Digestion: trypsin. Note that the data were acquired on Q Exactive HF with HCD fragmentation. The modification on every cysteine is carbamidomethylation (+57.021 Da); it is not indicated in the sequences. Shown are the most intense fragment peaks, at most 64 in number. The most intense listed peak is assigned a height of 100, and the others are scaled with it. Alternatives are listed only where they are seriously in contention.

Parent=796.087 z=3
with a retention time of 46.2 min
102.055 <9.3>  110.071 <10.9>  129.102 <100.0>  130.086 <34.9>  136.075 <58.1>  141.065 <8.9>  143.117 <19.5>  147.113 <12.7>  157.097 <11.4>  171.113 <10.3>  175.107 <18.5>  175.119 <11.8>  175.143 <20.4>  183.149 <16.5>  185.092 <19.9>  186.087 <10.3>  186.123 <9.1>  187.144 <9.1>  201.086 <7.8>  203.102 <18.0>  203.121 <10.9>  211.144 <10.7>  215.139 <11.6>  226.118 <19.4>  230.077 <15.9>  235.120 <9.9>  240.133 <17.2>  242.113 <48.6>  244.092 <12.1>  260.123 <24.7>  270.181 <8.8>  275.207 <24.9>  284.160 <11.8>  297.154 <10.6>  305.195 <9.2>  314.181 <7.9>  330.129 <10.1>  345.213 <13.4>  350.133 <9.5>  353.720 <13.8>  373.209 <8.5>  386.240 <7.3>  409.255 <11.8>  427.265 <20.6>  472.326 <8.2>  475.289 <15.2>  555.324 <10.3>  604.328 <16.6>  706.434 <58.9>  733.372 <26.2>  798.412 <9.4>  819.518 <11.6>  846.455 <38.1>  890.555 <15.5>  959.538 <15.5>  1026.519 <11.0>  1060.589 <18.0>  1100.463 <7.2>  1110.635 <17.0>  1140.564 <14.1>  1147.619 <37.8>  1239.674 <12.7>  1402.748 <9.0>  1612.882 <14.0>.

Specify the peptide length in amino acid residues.
It contains 21 residues.

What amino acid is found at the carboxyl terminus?
K, that is, lysine.

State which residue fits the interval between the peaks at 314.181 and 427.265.
The residue matching the gap of 113.084 is leucine or isoleucine (L/I), residue mass 113.084.

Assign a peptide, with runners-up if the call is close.
ANKLQNELDNVSTLLEEAEKK
Confidence: 0.99

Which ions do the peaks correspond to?
immonium E: 102.055
y1-H2O: 129.102
y1-NH3: 130.086
y1: 147.113
b2: 186.087
y2: 275.207
b3-NH3: 297.154
b3: 314.181
internal EEA: 330.129
y3-H2O: 386.240
b4-H2O: 409.255
b4: 427.265
y4: 475.289
b5: 555.324
y5: 604.328
y6: 733.372
b7: 798.412
y7: 846.455
y8: 959.538
b9: 1026.519
y9: 1060.589
b10: 1140.564
y10: 1147.619
Another precursor seems to contribute: TTGIVMDSGDGVTHTVPIYEGYALPHAILR [z=4] - y1 175.119, b2 203.102, b3 260.123, b4 373.209, y4 472.326, y6 706.434, y7 819.518, y8 890.555, y10 1110.635, y11 1239.674, y12 1402.748, y14 1612.882